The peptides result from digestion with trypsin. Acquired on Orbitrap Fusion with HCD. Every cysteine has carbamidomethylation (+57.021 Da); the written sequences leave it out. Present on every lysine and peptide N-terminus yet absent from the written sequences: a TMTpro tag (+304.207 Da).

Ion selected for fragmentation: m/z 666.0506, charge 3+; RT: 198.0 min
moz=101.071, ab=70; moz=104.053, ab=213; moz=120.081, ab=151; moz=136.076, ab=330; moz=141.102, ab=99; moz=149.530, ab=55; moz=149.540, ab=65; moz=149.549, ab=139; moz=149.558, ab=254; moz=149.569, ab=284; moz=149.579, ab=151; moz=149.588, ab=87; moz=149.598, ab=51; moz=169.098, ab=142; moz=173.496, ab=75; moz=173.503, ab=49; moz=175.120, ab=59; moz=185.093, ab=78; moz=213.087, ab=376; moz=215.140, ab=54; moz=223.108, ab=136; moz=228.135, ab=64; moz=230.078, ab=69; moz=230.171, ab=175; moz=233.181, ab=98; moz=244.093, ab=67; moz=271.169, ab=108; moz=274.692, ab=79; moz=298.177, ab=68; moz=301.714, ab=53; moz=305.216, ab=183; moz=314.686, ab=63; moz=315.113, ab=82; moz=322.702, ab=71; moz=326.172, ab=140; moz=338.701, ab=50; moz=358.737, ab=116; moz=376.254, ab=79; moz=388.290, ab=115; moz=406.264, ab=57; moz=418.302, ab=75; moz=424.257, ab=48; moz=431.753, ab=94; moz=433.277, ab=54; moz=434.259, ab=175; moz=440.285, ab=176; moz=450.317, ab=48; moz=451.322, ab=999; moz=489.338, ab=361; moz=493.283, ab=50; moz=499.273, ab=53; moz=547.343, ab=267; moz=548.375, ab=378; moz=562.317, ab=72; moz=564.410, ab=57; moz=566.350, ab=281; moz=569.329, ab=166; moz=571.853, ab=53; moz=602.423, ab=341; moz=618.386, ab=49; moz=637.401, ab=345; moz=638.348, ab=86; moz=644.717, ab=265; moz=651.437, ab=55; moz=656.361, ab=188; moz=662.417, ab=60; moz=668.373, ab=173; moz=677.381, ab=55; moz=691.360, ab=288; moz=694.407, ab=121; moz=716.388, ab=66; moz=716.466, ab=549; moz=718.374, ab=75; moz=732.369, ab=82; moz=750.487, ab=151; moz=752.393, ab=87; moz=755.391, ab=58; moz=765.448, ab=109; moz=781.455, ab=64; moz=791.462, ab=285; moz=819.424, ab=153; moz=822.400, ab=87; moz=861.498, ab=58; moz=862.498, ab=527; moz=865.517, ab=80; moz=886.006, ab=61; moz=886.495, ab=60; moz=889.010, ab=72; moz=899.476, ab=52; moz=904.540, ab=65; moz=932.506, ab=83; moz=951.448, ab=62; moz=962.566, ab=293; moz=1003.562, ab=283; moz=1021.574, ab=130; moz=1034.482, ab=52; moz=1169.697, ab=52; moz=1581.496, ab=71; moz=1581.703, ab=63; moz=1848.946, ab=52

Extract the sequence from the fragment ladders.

Precursor record: m/z 666.0506 | charge 3+ | neutral mass 1995.130 Da.

Take water plus a proton (19.018) as the start and read the y series from the C-terminus:
y1 451.322: +432.304 = K(+304.21)
y2 566.350: +115.028 = D
y3 694.407: +128.057 = Q
y4 765.448: +71.041 = A
y5 862.498: +97.050 = P
From the final y ion to the full peptide (MH+): 1133.64 = a gap that this step does not resolve

b series from the N-terminal end, starting value H+ (1.007):
b1 376.254: +375.247 = A with the terminal +304.21
b2 489.338: +113.084 = L/I
b3 602.423: +113.085 = L/I
b4 716.466: +114.043 = N
b 1021.574: +305.108 = a gap that this step does not resolve

Across the two ladders, b 1021.574 to the complement of y 862.498: 113.07 = L/I

Reading, N- to C-terminus: ALLN(305.108 Da)LPAQDK (unresolved stretches are given as masses). L = Leu or Ile.

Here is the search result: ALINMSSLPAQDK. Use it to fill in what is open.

Gap 305.108 -> MSS (305.105)
Whole peptide: calculated 1995.132 Da, measured 1995.130.

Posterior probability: 0.99
Fragment ions: 101.071 is immonium Q, 104.053 is immonium M, 298.177 is SLP internal, 305.216 is cleaved tag, 338.701 is y3-H2O 2+, 376.254 is b1, 431.753 is y5 2+, 451.322 is y1, 489.338 is b2, 566.350 is y2, 602.423 is b3, 677.381 is y3-NH3, 694.407 is y3, 716.466 is b4, 765.448 is y4, 862.498 is y5, 1003.562 is b7-H2O, 1021.574 is b7
Likely also present: TYSYLTPDLWK, 3+, precursor 665.71. Ions: 569.329 is b2, 637.401 is y2, 656.361 is b3, 750.487 is y3, 819.424 is b4, 865.517 is y4, 932.506 is b5, 962.566 is y5